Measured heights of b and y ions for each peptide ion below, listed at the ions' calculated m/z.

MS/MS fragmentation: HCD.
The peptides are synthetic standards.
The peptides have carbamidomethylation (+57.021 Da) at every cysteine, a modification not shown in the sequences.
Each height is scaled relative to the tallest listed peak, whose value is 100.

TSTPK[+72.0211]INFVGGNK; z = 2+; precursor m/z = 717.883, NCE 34
147.11 / 54 (y1)
189.09 / 8 (b2)
261.16 / 9 (y2)
318.18 / 9 (y3)
368.19 / 6 (y7^2+)
375.20 / 35 (y4)
474.27 / 16 (y5)
573.32 / 100 (y10^2+)
621.34 / 16 (y6)
623.84 / 9 (y11^2+)
735.38 / 38 (y7)
848.46 / 49 (y8)
1048.58 / 22 (y9)
1145.63 / 61 (y10)
1246.68 / 8 (y11)

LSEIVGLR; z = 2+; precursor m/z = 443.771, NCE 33
175.12 / 47 (y1)
201.12 / 10 (b2)
288.20 / 1 (y2)
330.17 / 8 (b3)
345.22 / 63 (y3)
387.23 / 1 (y7^2+)
443.25 / 20 (b4)
444.29 / 100 (y4)
542.32 / 1 (b5)
599.34 / 1 (b6)
773.45 / 92 (y7)

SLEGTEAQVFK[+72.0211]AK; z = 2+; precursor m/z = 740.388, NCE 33
147.11 / 21 (y1)
201.12 / 100 (b2)
218.15 / 30 (y2)
330.17 / 14 (b3)
387.19 / 18 (b4)
418.27 / 47 (y3)
565.33 / 78 (y4)
617.28 / 3 (b6)
664.40 / 51 (y5)
688.31 / 4 (b7)
792.46 / 43 (y6)
816.37 / 3 (b8)
863.50 / 81 (y7)
992.54 / 53 (y8)
1062.51 / 6 (b10)
1093.59 / 33 (y9)
1150.61 / 77 (y10)
1262.63 / 13 (b11)
1279.65 / 43 (y11)

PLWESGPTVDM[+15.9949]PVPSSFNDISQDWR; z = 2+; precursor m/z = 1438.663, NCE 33
175.12 / 100 (y1)
397.22 / 27 (b3)
476.23 / 31 (y3)
526.27 / 20 (b4)

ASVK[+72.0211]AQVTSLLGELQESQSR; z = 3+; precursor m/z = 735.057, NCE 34
159.08 / 3 (b2)
175.12 / 24 (y1)
258.14 / 3 (b3)
262.15 / 10 (y2)
265.15 / 3 (b5^2+)
329.18 / 4 (b6^2+)
378.72 / 6 (b7^2+)
390.21 / 7 (y3)
424.22 / 2 (y7^2+)
458.26 / 12 (b4)
477.24 / 32 (y4)
529.30 / 7 (b5)
606.28 / 36 (y5)
657.36 / 16 (b6)
734.34 / 28 (y6)
756.43 / 12 (b7)
847.43 / 33 (y7)
944.50 / 4 (b9)
976.47 / 16 (y8)
1033.49 / 100 (y9)
1146.57 / 21 (y10)
1346.69 / 5 (y12)

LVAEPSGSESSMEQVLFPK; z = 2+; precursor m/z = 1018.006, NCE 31
147.11 / 38 (y1)
213.16 / 67 (b2)
244.17 / 100 (y2)
284.20 / 51 (b3)
391.23 / 38 (y3)
413.24 / 32 (b4)
504.32 / 2 (y4)
603.39 / 8 (y5)
647.82 / 4 (y11^2+)
654.35 / 10 (b7)
691.34 / 3 (y12^2+)
731.45 / 9 (y6)
741.38 / 27 (b8)
870.42 / 9 (b9)
876.41 / 4 (y16^2+)
957.45 / 6 (b10)
1044.48 / 9 (b11)
1078.56 / 10 (y9)
1165.59 / 10 (y10)
1294.63 / 6 (y11)
1438.69 / 5 (y13)
1622.77 / 12 (y15)

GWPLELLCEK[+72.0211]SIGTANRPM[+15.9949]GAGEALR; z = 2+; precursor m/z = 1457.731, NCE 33
175.12 / 100 (y1)
244.11 / 29 (b2)
341.16 / 22 (b3)
359.24 / 69 (y3)
545.30 / 14 (y5)
673.36 / 24 (y7)
696.37 / 19 (b6)
917.45 / 24 (y9)
973.49 / 17 (y18^2+)
1416.70 / 46 (y14)